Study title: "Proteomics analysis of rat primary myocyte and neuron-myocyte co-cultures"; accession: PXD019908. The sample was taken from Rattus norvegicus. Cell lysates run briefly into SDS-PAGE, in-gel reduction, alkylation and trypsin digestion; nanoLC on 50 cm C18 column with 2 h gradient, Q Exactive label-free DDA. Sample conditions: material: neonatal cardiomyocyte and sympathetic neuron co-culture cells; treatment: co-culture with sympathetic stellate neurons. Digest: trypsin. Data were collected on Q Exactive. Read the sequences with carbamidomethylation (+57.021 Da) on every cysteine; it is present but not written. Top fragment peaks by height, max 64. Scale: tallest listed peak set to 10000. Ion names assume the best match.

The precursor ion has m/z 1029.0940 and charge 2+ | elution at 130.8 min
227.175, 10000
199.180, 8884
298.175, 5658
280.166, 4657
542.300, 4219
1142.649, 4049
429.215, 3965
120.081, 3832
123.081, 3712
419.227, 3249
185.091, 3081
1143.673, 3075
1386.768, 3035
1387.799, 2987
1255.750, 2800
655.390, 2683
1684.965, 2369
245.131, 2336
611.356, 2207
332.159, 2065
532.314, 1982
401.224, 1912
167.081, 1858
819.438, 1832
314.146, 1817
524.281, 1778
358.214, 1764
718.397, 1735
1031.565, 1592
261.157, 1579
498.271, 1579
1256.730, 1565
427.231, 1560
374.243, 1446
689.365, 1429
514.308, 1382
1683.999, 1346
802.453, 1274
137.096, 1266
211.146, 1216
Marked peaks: 261.16 y2 | 419.23 y4 | 532.31 y5 | 718.40 y6 | 819.44 y7 | 1142.65 y10 | 1255.75 y11 | 1386.77 y12 | 227.18 b2 | 374.24 b3 | 802.45 b7 | 514.31 y5-H2O | 199.18 a2 | 167.08 internal PS-H2O | 185.09 internal PS | 211.15 internal LP | 245.13 internal FP | 280.17 internal PSI-H2O | 298.18 internal PSI | 332.16 internal FPS | 358.21 internal IFP | 429.22 internal PSIM | 498.27 internal PLTW | 542.30 internal PSIML | 611.36 internal PLTWL | 655.39 internal PSIMLL | 120.08 immonium F
Proposed sequence: IIFPSIMLLPLTWLSANK, 0.99
Error: -2.9 ppm
Intensity explained: 76%
Backbone bonds with an ion: 10 of 17
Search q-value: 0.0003
Precursor neutral mass: 2056.173 Da